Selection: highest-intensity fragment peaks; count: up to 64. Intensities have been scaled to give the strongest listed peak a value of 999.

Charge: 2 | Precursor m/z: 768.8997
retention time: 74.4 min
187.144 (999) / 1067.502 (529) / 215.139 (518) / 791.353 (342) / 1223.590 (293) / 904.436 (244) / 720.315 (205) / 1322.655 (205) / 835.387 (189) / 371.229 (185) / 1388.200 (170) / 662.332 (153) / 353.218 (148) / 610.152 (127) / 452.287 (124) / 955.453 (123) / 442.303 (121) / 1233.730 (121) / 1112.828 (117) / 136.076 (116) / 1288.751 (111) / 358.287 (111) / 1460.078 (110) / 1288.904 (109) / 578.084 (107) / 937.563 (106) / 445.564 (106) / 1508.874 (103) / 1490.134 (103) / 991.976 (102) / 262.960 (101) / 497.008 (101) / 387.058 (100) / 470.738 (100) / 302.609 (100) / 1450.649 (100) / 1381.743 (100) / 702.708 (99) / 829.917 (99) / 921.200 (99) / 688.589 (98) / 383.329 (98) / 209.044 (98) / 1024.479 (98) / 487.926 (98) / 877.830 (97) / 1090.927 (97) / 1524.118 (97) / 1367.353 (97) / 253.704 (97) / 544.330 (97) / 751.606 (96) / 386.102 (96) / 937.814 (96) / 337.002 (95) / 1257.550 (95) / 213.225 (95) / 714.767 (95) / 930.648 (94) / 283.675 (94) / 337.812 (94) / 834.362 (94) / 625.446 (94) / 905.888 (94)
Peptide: TIVGVYIANEENSK [very strong]
Chemical formula: C67H109N17O24
Monoisotopic mass: 1535.7831 Da
Matched intensity: 42%
Protein match: Peptidase M20 dimerisation domain-containing protein (CHLRE_02g105500v5, A8I459)
Position in protein: 150-163
Species: Chlamydomonas reinhardtii
Measured neutral mass: 1535.785 Da
Order not shown by the fragments: T1-I2, N9-K14
Peak identities: 187.144 = a2, 1067.502 = y9, 215.139 = b2, 791.353 = y7, 1223.590 = y11, 904.436 = y8, 720.315 = y6, 1322.655 = y12, 371.229 = b4, 353.218 = b4-H2O, 452.287 = b5-H2O, 136.076 = imm Y

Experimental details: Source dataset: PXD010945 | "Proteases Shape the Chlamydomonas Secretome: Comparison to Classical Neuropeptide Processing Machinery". Organism of origin: Chlamydomonas reinhardtii. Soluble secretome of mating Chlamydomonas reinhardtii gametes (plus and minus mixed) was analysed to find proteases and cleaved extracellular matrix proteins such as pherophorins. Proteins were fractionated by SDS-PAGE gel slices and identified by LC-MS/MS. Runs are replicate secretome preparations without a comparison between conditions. Experimental condition: material: soluble secretome of mating gametes; extract: SDS-PAGE gel slice, tryptic digest. Proteins were cut into peptides with trypsin. For these measurements the instrument was Orbitrap Fusion.